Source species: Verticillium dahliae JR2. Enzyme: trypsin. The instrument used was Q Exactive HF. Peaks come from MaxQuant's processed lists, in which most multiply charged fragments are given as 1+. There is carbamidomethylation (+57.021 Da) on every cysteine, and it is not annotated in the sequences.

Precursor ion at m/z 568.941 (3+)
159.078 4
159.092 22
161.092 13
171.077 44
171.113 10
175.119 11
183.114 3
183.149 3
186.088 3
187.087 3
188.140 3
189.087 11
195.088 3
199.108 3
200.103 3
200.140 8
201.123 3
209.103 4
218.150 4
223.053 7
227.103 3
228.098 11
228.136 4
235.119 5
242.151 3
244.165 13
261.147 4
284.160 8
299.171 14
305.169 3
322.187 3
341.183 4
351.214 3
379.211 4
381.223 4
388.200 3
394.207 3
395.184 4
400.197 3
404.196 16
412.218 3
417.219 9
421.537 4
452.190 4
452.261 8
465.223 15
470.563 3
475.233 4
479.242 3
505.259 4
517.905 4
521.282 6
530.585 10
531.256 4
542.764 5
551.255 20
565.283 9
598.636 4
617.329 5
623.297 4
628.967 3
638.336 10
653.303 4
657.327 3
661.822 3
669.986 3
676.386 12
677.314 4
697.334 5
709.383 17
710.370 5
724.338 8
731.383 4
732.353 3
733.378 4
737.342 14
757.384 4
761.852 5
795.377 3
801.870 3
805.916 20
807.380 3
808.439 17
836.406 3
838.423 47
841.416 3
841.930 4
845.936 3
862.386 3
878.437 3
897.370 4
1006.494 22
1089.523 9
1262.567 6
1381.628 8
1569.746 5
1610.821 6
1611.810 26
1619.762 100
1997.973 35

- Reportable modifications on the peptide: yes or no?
  None to report.

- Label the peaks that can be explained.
  159.092 immonium W, 195.088 b2, 244.165 y2, 381.223 y3, 452.190 b5, 452.261 y4, 551.255 b6, 638.336 y5, 709.383 y6, 737.342 b7, 808.439 y7, 897.370 b8

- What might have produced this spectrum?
  GHEGAVWCVAWAHPK
Match probability: 99%
Close rivals: none found

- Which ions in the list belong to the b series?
  b2, b5, b6, b7 and b8.

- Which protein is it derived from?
  Protein transport protein SEC13 (BJF96_g3042, A0A2J8EPU7), residues 55 to 69.

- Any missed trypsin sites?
  Count: 0.